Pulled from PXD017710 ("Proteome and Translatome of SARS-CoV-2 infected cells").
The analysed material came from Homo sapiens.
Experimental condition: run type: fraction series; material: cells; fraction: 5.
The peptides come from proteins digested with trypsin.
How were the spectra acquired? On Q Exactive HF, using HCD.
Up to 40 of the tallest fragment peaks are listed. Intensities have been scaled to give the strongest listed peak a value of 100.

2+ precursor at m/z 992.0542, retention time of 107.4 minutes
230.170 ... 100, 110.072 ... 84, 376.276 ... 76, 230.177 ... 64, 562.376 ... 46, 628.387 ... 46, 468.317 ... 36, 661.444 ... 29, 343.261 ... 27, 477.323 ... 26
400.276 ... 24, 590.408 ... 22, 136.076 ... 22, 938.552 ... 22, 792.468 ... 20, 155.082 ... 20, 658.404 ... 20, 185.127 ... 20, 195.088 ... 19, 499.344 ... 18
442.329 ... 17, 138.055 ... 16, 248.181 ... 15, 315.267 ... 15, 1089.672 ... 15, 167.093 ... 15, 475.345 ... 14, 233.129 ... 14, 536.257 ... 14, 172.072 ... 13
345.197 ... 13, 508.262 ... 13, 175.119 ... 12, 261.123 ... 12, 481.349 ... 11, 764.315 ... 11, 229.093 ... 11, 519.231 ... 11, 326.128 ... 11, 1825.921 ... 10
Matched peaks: 110.072 [immonium H]; 172.072 [b2]; 229.093 [b3]; 230.170 [cleaved tag]; 326.128 [GHM internal]; 376.276 [y1]; 477.323 [y2]; 508.262 [a6]; 519.231 [b6-17]; 536.257 [b6]; 590.408 [y3]; 764.315 [b8-17]; 792.468 [y5]; 1089.672 [y8]
Peptide call: NGGLGHMNIALLSDLTK[+229.1629] (confidence 0.99)
Modifications: a TMT 6/10/11-plex tag on K17
Explained intensity: 43%
Backbone bonds with an ion: 8 of 16
Protein: Thioredoxin-dependent peroxide reductase, mitochondrial (PRDX3, P30048)
Position in protein: 150-166
Organism: Homo sapiens
Precursor neutral mass: 1982.094 Da
Stretches of unproven order: N1-G2, L4-H6, M7-I9, A10-L12, S13-D14